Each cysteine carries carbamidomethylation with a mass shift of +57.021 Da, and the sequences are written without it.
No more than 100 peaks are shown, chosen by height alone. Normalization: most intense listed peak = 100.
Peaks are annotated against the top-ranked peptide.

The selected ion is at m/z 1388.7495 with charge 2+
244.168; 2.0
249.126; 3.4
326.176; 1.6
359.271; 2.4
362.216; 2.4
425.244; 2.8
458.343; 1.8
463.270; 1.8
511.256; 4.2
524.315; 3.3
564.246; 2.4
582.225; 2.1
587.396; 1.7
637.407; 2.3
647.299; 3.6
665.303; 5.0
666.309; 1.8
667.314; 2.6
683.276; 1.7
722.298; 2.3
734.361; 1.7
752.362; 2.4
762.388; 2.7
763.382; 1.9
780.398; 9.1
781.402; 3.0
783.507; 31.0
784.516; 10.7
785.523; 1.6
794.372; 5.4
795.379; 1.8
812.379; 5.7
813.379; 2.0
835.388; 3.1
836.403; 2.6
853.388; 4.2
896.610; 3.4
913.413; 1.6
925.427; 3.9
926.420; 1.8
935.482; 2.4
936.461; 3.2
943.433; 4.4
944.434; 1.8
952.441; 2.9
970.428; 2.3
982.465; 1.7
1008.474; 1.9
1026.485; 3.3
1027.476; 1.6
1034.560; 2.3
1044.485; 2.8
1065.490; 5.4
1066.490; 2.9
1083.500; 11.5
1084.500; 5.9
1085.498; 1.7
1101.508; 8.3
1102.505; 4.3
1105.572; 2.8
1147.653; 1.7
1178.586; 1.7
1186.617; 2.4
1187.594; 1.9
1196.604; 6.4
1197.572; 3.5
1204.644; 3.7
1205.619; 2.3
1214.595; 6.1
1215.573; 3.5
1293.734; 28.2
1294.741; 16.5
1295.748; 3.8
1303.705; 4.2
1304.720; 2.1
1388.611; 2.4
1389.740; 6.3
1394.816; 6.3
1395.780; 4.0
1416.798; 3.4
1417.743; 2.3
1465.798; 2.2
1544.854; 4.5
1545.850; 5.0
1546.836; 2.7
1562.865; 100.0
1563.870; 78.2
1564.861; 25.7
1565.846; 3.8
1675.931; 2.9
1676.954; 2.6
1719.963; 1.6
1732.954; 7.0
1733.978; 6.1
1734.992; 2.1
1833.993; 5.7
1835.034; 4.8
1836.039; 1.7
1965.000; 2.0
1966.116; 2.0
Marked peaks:
ion	m/z
y3	359.271
y4	458.343
y7	783.507
y12	1293.734
y13	1394.816
y14	1465.798
y15	1562.865
y16	1675.931
y17	1732.954
b2	249.126
b3	362.216
b6	665.303
b7	812.379
b8	943.433
b9	1044.485
b10	1101.508
b11	1214.595
y15-18	1544.854
y15-17	1545.850
y21-17(2+)	1105.572
b6-18	647.299
b7-18	794.372
b8-18	925.427
b9-18	1026.485
b10-18	1083.500
internal PVE	326.176
internal PVEV	425.244
internal PGNEI	511.256
internal PVEVV	524.315
b6 iso1	666.309
y7 iso1	784.516
y7 iso2	785.523
b7-18 iso1	795.379
b7 iso1	813.379
b8 iso1	944.434
b10-18 iso1	1084.500
b10-18 iso2	1085.498
b10 iso1	1102.505
y12 iso1	1294.741
y12 iso2	1295.748
y15 iso1	1563.870
y15 iso2	1564.861
Call: TFITSDFMTGIPATPGNEIPVEVVLK
Chance of being right: 0.99
Other possibilities: none
Theoretical neutral mass: 2775.4405 Da
Error: +15.8 ppm
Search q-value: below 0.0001
Precursor neutral mass: 2775.484 Da

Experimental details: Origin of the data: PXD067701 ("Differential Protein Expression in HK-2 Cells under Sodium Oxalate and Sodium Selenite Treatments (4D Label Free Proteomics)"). Sample species: Homo sapiens. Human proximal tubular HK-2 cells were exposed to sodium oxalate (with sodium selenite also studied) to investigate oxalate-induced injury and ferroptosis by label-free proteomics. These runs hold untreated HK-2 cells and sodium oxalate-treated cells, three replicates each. Urea lysis, FASP trypsin digestion; nanoLC (EASY nLC 1200, 30 cm C18, 150 min gradient) on Q Exactive HF-X, data-dependent acquisition, HCD top 60. Conditions of this sample: strain: HK-2; material: cells. Proteins were digested with trypsin. Spectra were acquired by HCD fragmentation.